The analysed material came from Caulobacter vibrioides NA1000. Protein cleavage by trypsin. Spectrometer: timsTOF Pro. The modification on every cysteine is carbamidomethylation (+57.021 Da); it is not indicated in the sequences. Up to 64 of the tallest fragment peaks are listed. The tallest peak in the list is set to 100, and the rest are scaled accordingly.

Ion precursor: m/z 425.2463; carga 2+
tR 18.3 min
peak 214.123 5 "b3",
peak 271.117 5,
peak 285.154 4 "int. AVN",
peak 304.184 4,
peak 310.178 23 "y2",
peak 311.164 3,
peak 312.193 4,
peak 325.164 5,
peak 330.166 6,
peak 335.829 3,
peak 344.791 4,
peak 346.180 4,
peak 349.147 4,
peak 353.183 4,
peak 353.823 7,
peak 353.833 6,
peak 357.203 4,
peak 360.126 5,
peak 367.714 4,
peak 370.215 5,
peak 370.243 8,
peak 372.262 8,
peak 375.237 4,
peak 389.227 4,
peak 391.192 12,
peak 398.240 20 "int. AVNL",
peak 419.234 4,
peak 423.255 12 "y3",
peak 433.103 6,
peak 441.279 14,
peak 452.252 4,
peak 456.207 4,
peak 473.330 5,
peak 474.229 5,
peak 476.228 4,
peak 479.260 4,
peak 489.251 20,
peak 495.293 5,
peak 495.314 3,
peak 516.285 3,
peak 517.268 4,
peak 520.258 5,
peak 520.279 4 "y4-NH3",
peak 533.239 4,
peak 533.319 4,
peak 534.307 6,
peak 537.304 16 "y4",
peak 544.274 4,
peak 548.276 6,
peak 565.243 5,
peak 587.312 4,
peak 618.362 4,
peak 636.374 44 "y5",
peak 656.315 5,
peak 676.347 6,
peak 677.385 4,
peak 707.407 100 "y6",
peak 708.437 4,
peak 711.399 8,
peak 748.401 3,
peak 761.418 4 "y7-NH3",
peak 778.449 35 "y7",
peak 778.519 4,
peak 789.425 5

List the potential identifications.
AAAVNLYK
Confidence in the match: very high, 99%
Runners-up: -